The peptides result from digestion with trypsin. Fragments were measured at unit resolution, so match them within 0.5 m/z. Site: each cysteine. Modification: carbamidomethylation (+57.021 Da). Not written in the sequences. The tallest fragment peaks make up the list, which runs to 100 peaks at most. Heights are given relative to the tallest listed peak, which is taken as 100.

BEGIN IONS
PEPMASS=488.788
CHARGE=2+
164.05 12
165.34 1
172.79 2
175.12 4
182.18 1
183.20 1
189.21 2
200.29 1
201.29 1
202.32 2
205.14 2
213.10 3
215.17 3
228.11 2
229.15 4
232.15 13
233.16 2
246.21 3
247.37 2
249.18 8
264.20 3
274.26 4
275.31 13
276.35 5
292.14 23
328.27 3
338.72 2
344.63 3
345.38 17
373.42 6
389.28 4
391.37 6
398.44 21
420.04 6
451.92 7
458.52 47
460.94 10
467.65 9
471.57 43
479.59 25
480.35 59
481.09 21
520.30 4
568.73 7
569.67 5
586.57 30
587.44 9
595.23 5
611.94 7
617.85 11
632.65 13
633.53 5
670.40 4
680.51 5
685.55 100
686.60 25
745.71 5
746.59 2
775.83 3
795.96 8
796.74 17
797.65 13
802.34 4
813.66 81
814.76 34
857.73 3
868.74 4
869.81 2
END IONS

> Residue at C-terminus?
It is arginine (R).

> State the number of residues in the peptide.
Length: 8 residues.

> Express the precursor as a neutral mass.
That works out to 975.561 Da: (m/z − 1.00728) × 2.

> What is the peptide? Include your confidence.
[+26.0157]-HQVQLLGR (90%)

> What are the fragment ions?
164.05 is b_1, 175.12 is y_1, 215.17 is y_2-NH3, 232.15 is y_2, 264.20 is a_2, 274.26 is b_2-H2O, 275.31 is b_2-NH3, 292.14 is b_2, 328.27 is y_3-NH3, 345.38 is y_3, 373.42 is b_3-H2O, 391.37 is b_3, 458.52 is y_4, 586.57 is y_5, 587.44 is y_5 isotope, 632.65 is b_5, 633.53 is b_5 isotope, 685.55 is y_6, 686.60 is y_6 isotope, 745.71 is b_6, 746.59 is b_6 isotope, 796.74 is y_7-NH3, 813.66 is y_7, 814.76 is y_7 isotope

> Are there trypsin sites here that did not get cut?
No site was missed.

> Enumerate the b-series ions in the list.
b1, b2, b3, b5 and b6.

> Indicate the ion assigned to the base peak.
The identity of the m/z 685.55 peak is y_6: the last 6 residues (VQLLGR), charge 1+.

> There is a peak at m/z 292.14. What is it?
m/z: 292.14 | Ion: b_2 | Description: the first 2 residues (HQ), charge 1+